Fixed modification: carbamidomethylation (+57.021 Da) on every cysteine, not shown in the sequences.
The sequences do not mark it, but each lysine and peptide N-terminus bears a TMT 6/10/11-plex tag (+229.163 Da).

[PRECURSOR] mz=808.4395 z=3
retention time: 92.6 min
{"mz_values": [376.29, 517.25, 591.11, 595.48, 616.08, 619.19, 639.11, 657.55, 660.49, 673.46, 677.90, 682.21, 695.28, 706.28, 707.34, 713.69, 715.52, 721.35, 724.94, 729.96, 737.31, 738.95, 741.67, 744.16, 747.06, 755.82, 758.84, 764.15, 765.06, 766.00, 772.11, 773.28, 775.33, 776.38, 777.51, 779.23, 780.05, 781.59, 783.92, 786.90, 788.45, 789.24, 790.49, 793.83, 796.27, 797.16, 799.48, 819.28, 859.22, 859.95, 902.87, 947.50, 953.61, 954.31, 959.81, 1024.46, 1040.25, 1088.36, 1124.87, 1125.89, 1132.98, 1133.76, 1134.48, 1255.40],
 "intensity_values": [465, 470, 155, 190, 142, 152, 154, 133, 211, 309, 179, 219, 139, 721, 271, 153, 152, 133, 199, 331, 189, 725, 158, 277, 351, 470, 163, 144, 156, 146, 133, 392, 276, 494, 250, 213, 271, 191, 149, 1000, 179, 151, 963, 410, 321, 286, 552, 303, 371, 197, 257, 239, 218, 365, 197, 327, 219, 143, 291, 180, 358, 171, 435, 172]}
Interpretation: DGDKSPMSSLQISNEK
Conf.: 0.99
Elemental formula: C94[13C]12H178N23[15N]3O35S; Share of listed intensity explained: 36%; Cleavages seen: 12 of 15; Observed mass: 2422.297 Da
What each peak is:
b10++	738.95
y4	706.28
b3	517.25
y1	376.29
b12++	859.22
y13++	954.31
b10-H2O++	729.96
b15++	1024.46
b9-H2O++	673.46
y5	819.28
y12++	775.33
y4 isotope	707.34
b13++	902.87
y6	947.50
b9++	682.21
y15++	1040.25
b14++	959.81
b7++	595.48
b8++	639.11
y3	619.19

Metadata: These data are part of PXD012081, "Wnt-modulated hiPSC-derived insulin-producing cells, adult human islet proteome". Derived from Homo sapiens. Digest: trypsin. Spectra from Orbitrap Fusion, fragmentation method CID. The fragment scans are low resolution (about ±0.5 m/z).